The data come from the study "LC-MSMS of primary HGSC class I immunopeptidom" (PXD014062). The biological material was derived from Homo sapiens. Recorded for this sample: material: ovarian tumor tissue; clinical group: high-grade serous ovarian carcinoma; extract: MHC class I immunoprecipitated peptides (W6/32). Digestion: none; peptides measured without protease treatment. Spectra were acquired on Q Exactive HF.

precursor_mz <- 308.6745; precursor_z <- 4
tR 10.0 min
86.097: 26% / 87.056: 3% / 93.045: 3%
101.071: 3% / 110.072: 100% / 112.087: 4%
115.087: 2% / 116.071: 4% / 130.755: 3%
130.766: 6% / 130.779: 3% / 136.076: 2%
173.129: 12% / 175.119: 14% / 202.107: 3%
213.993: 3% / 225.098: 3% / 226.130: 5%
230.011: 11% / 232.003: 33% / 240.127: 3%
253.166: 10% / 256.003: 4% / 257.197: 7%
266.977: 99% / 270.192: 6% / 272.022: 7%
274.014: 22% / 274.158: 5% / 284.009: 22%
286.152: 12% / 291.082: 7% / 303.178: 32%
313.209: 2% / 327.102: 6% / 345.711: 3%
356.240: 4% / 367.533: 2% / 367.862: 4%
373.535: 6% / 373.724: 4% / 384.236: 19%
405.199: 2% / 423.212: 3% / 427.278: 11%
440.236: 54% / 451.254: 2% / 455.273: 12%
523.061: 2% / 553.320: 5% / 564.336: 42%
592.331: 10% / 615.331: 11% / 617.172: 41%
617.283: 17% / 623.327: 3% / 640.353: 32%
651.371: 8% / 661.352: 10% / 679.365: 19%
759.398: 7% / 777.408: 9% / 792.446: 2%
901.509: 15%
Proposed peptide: IRNAHSIHQR (confidence 0.99)
Theoretical neutral mass: 1230.6694 Da
Precursor error: -0.4 ppm
Intensity explained: 56%
Bonds covered: 9 of 9
Precursor neutral mass: 1230.669 Da
Order taken from the database: none
Explained peaks:
| m/z | ion |
|---|---|
| 86.097 | immonium L/I |
| 87.056 | immonium N |
| 101.071 | immonium Q |
| 110.072 | immonium H |
| 112.087 | immonium R-NH3 |
| 175.119 | y1 |
| 225.098 | internal HS |
| 253.166 | b2-NH3 |
| 270.192 | b2 |
| 286.152 | y2-NH3 |
| 303.178 | y2 |
| 356.240 | a3 |
| 373.535 | y9 3+ |
| 384.236 | b3 |
| 423.212 | y3-NH3 |
| 427.278 | a4 |
| 440.236 | y3 |
| 455.273 | b4 |
| 553.320 | y4 |
| 564.336 | a5 |
| 592.331 | b5 |
| 623.327 | y5-NH3 |
| 640.353 | y5 |
| 651.371 | a6 |
| 661.352 | b6-H2O |
| 679.365 | b6 |
| 759.398 | y6-H2O |
| 777.408 | y6 |
| 792.446 | b7 |